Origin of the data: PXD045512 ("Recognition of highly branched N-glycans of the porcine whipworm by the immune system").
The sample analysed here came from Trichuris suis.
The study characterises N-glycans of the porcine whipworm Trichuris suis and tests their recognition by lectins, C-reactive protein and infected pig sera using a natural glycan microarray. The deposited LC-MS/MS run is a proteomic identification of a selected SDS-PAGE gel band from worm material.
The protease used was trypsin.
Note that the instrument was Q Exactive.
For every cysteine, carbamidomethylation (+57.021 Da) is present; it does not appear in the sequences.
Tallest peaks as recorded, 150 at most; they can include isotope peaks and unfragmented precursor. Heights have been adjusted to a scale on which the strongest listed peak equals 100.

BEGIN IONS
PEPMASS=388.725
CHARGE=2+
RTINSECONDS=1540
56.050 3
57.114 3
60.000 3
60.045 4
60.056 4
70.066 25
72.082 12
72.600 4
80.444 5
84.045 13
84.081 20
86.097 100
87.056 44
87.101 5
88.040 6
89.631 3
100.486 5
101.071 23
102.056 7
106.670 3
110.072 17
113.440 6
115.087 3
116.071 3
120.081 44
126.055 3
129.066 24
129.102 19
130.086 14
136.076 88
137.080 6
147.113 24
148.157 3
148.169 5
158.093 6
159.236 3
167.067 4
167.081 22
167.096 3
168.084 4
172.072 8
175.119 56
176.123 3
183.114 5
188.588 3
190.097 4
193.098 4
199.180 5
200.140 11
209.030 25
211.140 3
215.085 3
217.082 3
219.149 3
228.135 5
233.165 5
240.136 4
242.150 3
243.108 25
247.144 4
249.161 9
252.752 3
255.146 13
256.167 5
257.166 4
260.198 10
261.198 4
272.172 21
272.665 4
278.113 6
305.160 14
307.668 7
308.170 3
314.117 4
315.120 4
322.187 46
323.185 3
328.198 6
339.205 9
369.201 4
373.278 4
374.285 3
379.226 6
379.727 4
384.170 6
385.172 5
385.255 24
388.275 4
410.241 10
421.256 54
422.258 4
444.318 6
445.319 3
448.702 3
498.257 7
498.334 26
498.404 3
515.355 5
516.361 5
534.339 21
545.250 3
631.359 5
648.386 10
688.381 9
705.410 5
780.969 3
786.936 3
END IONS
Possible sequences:
- AGNLVFR: confident
Modifications: none; Elemental formula: C35H57N11O9; Monoisotopic mass: 775.4341 Da; Neutral mass: 775.435 Da
Interpreted peaks:
y1	175.119
y2	322.187
y3	421.256
y4	534.339
y5	648.386
y6	705.410
b2	129.066
b3	243.108
y1-NH3	158.093
y2-NH3	305.160
y5-NH3	631.359
y6-NH3	688.381
a2	101.071
V immonium	72.082
L/I immonium	86.097
N immonium	87.056
F immonium	120.081
L/I immonium 13C	87.101
y1 13C	176.123
y3 13C	422.258